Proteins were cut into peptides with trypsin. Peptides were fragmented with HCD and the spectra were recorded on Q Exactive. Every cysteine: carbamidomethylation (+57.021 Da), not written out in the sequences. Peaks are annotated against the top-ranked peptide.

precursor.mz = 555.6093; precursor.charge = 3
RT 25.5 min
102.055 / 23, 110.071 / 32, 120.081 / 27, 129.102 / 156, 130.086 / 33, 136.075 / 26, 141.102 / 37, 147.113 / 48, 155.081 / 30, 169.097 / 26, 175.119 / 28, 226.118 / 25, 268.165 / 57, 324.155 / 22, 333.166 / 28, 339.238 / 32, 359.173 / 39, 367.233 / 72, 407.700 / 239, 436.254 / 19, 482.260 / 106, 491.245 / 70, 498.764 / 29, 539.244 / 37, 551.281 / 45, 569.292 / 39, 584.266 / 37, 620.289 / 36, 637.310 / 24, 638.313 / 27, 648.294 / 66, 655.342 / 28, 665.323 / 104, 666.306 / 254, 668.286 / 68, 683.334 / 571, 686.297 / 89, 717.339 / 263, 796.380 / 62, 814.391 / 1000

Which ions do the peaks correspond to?
147.113	y(1)+ +K
491.245	y(4)+ +SQE
620.289	y(5)+ +E
717.339	y(6)+ +P
359.173	y(6)++
814.391	y(7)+ +P
407.700	y(7)++
155.081	b(2)+ +PG
268.165	b(3)+ +L
367.233	b(4)+ +V
482.260	b(5)+ +D
569.292	b(6)+ +S
683.334	b(7)+ +N
129.102	y(1)-H2O+
130.086	y(1)-NH3+
796.380	y(7)-H2O+
551.281	b(6)-H2O+
665.323	b(7)-H2O+
666.306	b(7)-NH3+
339.238	a(4)+
655.342	a(7)+
141.102	int(PA-CO)
169.097	int(PA)
324.155	int(PPE)
539.244	int(PPESQ)
668.286	int(PPESQE)
102.055	imm. E

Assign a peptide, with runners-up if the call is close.
PGLVDSNPAPPESQEK
Probability: 99%

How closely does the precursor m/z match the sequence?
The expected m/z is 555.6091, making the error +0.4 ppm.

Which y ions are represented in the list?
y1, y4, y5, y6 and y7.

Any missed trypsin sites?
No, none.

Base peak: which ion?
The signal at m/z 814.391 corresponds to y(7)+, namely the last 7 residues (PPESQEK), charge 1+.